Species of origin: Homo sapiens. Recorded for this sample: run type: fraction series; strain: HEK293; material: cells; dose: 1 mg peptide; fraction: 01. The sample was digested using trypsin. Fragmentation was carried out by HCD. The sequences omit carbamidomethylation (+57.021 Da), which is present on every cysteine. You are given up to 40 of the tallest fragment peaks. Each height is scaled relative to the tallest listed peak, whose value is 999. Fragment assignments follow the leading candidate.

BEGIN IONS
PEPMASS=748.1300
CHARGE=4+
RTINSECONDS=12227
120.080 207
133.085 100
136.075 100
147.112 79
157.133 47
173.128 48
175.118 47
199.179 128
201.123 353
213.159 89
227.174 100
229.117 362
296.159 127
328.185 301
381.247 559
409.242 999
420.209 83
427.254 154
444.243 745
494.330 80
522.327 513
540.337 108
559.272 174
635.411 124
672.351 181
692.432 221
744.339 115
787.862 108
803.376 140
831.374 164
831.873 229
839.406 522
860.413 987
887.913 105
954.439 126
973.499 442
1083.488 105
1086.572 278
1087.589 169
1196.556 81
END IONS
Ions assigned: 175.118 is y(1); 839.406 is y(7); 420.209 is y(7)^2; 954.439 is y(8); 1083.488 is y(9); 1196.556 is y(10); 744.339 is y(13)^2; 787.862 is y(14)^2; 831.374 is y(15)^2; 887.913 is y(16)^2; 229.117 is b(2); 328.185 is b(3); 427.254 is b(4); 540.337 is b(5); 409.242 is b(4)-18; 522.327 is b(5)-18; 635.411 is b(6)-18; 201.123 is a(2); 199.179 is int LL-28; 213.159 is int LV; 227.174 is int LL; 120.080 is F immonium; 831.873 is y(15)^2 iso1
Call: DLVVLLFETALLSSGFSLEDPQTHSNR picked at isotope +1 (0.90)
Elemental formula: C133H210N34O44
Calculated monoisotopic mass: 2987.5240 Da
Measured neutral mass: 2988.491 Da (M+1 peak)